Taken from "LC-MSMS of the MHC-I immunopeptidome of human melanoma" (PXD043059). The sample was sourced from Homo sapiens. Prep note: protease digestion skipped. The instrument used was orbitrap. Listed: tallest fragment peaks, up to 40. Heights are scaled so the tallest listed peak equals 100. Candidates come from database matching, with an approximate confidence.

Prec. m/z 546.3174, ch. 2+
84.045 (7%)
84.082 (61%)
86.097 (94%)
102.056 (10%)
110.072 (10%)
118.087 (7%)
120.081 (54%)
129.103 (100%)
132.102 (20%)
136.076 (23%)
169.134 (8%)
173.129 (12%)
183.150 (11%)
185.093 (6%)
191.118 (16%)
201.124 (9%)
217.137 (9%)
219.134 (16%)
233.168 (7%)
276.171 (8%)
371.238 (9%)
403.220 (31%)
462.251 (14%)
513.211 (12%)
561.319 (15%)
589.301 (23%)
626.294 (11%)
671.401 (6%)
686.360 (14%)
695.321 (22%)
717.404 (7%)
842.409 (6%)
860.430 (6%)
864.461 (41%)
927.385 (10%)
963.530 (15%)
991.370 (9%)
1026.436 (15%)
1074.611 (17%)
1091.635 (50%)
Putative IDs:
* KVFKWPSSL	0.99
Mods: none
Formula: C54H82N12O12
Calculated monoisotopic mass: 1090.6175 Da
Precursor error: +2.5 ppm
Explained intensity: 49%
Bonds covered: 7 of 8
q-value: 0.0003
From protein: Zinc finger protein 555 (ZNF555, Q8NEP9)
Organism: Homo sapiens
Peak labels: imm L/I 86.097 | imm K-17 84.082 | imm F 120.081 | y7 864.461 | y4 403.220 | y5 589.301 | y1 132.102 | y2 219.134 | internal VFKW 561.319 | y8 963.530 | internal FKW 462.251 | y2-18 201.124 | y6 717.404 | b5-18 671.401